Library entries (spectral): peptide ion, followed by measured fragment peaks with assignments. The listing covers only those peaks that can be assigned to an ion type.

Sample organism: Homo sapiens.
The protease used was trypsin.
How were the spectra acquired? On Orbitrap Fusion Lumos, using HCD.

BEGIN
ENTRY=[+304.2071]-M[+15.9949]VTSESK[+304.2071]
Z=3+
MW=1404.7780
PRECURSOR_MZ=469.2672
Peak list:
Peak: 161.092 / 22 = TS-CO internal
Peak: 171.077 / 181 = TS-H2O internal
Peak: 173.129 / 24 = VT-CO internal
Peak: 189.087 / 118 = TS internal
Peak: 199.071 / 88 = SE-H2O internal
Peak: 201.123 / 32 = VT internal
Peak: 217.082 / 92 = SE internal
Peak: 226.164 / 21 = y1^2
Peak: 269.680 / 64 = y2^2
Peak: 305.215 / 276 = cleaved tag
Peak: 451.321 / 465 = y1
Peak: 452.251 / 999 = b1
Peak: 487.321 / 138 = b2-CH4SO
Peak: 520.342 / 38 = y2-H2O
Peak: 523.324 / 128 = a2
Peak: 538.353 / 786 = y2
Peak: 551.319 / 388 = b2
Peak: 588.368 / 92 = b3-CH4SO
Peak: 634.356 / 47 = b3-H2O
Peak: 649.385 / 93 = y3-H2O
Peak: 652.367 / 136 = b3
Peak: 667.395 / 158 = y3
Peak: 675.400 / 31 = b4-CH4SO
Peak: 721.388 / 79 = b4-H2O
Peak: 736.417 / 73 = y4-H2O
Peak: 739.398 / 63 = b4
Peak: 754.427 / 304 = y4
Peak: 855.474 / 24 = y5
END
Match probability: 0.99